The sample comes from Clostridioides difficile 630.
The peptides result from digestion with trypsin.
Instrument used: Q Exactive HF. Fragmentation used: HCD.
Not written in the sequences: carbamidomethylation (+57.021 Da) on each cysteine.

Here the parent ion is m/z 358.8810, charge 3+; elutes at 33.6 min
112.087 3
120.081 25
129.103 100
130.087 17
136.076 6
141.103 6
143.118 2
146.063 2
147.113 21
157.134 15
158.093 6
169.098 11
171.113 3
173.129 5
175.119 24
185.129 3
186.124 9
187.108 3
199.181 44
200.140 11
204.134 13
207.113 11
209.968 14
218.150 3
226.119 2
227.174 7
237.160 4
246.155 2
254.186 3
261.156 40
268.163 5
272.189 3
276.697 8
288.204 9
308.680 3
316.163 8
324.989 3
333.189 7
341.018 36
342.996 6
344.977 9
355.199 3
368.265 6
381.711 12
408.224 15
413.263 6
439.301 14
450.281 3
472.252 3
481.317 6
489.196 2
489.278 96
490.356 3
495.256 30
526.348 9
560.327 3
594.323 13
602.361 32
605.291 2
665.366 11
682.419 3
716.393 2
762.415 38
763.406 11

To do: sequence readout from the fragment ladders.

Precursor m/z 358.8810 at 3+ works out to 1073.621 Da neutral mass.

In the y series, reading runs from the C-terminus and begins at water plus a proton (19.018):
y1 147.113: +128.095 = K
y2 204.134: +57.021 = G
y3 261.156: +57.022 = G
y4 408.224: +147.068 = F
y5 495.256: +87.032 = S
y6 594.323: +99.067 = V
y7 665.366: +71.043 = A
y8 762.415: +97.049 = P
Whole peptide (MH+) minus the last y ion: 312.21 = a gap consistent with R + R

Here is the b series, read from the N-terminus and starting from a proton (1.007):
b2 185.129: +184.122 = a gap that could be A + L/I
b ion 481.317: +296.188 = residues not identified by this step

Given the precursor mass, the b ion at 185.129 and the y ion at 762.415 break bonds that are 128.09 apart: K

These singly charged ions give only part of the sequence: [gap 184.122]KPAVSFGGK.

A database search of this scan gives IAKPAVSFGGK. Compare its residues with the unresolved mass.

IA accounts for the 184.122 gap (calc. 184.121).
Its calculated mass is 1073.623 Da, and the precursor gives 1073.621.

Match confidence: 0.99
Fragment assignments: 129.103 y1-H2O+; 261.156 y3+; 762.415 y8+; 495.256 y5+; 120.081 immonium F; 147.113 y1+; 130.087 y1-NH3+; 157.134 a2+; 408.224 y4+; 594.323 y6+; 204.134 y2+; 381.711 y8++; 665.366 y7+; 186.124 y2-H2O+; 333.189 y7++; 481.317 b5+; 268.163 internal PAV; 187.108 y2-NH3+; 355.199 internal PAVS; 185.129 b2+